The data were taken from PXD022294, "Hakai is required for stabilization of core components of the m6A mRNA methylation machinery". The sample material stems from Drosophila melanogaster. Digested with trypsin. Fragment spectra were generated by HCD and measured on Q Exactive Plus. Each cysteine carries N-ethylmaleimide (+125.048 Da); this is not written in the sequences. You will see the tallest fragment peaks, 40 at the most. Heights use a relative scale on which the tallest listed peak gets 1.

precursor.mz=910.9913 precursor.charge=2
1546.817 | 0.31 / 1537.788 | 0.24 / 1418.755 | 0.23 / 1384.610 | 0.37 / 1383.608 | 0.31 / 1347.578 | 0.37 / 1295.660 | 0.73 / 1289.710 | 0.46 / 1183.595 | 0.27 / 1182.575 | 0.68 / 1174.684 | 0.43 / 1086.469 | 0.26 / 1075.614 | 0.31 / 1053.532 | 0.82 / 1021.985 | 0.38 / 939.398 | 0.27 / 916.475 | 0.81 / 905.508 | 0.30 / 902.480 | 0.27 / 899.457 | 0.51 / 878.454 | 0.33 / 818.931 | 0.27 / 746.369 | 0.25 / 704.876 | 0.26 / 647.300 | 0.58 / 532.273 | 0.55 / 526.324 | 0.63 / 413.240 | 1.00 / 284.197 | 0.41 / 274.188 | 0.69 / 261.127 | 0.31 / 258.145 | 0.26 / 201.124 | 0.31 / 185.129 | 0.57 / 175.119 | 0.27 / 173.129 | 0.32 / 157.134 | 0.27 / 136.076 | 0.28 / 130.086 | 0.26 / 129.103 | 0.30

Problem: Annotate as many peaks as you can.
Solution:
y1-H2O 129.103
y1-NH3 130.086
a2 157.134
b2 185.129
y2-NH3 258.145
b3 284.197
b4 413.240
b5 526.324
y4 532.273
y5 647.300
y12++ 704.876
y6 746.369
y14++ 818.931
prec-NH3++ 902.480
b8 905.508
y8 916.475
y9 1053.532
b10 1075.614
b11 1174.684
y10 1182.575
b12 1289.710
y11 1295.660
b13 1418.755
y13 1537.788
b14 1546.817

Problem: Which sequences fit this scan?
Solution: ALVEIIEHGLVDEQQK (very strong)

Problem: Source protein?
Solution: Splicing factor 3B subunit 1 (Sf3b1, Q9VPR5), residues 721 to 736 (other genes whose proteins hold it: 1).

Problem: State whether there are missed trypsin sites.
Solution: There are none.

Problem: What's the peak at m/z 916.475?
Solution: Ion y8 is the peak at m/z 916.475: the last 8 residues (GLVDEQQK), charge 1+.